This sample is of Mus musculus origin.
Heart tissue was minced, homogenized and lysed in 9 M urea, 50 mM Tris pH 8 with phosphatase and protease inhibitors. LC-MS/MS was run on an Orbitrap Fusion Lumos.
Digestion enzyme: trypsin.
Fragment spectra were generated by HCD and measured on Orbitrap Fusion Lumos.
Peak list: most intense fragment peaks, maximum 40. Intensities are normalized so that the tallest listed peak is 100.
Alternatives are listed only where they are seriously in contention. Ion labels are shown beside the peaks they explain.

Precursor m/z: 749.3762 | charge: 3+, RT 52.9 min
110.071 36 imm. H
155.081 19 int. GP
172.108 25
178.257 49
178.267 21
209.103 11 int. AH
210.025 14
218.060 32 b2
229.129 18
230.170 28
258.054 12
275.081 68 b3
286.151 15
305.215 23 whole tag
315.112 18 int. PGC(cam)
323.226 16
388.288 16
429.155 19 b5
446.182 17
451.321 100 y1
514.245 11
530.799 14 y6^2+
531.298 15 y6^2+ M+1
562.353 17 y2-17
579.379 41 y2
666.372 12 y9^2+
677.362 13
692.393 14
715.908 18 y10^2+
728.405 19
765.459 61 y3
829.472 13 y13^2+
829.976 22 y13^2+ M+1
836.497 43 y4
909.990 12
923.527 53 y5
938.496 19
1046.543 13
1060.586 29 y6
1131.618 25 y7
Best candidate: C(cam)GGPGC(cam)GGLVTVAHSAWQK(tmtpro) (99%)
Modified residues: carbamidomethylation on C1, carbamidomethylation on C6 and a TMTpro tag on K19
Bonds covered: 13 of 18
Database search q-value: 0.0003
Taxon: Mus musculus
Observed mass: 2245.107 Da